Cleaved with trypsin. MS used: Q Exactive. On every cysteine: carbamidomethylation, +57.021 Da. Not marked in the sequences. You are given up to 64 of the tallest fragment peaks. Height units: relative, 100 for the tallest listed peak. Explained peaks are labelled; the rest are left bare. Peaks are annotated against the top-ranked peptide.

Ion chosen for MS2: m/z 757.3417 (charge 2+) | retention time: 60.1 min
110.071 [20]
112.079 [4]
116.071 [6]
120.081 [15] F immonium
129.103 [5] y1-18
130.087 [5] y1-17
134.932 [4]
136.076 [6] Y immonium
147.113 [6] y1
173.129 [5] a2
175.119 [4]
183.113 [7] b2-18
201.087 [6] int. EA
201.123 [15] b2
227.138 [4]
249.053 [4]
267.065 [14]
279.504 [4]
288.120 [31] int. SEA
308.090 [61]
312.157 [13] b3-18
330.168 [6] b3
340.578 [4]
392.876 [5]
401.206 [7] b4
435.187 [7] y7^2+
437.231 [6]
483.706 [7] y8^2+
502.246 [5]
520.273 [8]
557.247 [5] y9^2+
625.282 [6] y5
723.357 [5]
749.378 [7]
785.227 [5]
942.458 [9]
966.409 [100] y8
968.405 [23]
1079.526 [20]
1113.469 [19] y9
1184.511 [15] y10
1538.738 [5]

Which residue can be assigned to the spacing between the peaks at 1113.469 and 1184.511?
The gap is 71.042, which matches alanine (A), residue mass 71.037.

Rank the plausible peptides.
ISEAFPEDEGEYK - confident

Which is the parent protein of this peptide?
Kettin, putative (IscW_ISCW017764, B7PGA6, Ixodes scapularis), residues 4495 to 4507.